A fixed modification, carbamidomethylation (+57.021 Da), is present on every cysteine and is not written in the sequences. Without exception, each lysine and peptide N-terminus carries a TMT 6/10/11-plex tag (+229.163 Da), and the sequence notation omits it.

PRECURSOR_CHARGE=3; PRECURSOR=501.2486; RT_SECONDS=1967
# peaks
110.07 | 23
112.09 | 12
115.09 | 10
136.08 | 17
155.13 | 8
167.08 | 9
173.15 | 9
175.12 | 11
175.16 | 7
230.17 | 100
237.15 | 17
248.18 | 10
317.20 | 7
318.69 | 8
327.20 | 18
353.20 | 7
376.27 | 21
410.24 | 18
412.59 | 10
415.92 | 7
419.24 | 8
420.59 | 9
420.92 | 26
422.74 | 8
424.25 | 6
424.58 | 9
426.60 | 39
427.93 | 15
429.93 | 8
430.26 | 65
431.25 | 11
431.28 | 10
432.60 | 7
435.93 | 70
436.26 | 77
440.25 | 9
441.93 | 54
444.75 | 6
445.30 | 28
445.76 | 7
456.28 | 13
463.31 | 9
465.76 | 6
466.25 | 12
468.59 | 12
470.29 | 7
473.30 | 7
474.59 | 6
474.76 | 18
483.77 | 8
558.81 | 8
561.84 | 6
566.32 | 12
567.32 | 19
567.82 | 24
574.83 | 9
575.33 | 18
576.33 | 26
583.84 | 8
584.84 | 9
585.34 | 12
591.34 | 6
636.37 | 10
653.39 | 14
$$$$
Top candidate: SRYS(+79.97)RS(+79.97)K
Estimated confidence: fairly confident
Formula: C52[13C]8H104N16[15N]2O22P2 | Calculated mass: 1500.7257 Da | Mass error: -1.1 ppm | Explained intensity: 25% | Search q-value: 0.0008 | Observed mass: 1500.724 Da | Order not fixed by the main ion series: S4-S6
Assigned peaks: tag ion 230.17, y2-98 445.30, y1 376.27, b2^2 237.15, Imm-Y 136.08, b2-17 456.28, Imm-R-17 112.09, precursor-98^3 468.59, b5-98^2 431.25, b3 636.37, b3^2 318.69, b1 317.20, b2 473.30, b4-98^2 353.20

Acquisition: Sample: Homo sapiens. Sample conditions: material: biliary tract cancer cells; strain: KKU-100; time: 15 min; extract: Fe(III)-IMAC phosphopeptide enrichment. The proteins had been digested by trypsin. MS instrument: Q Exactive.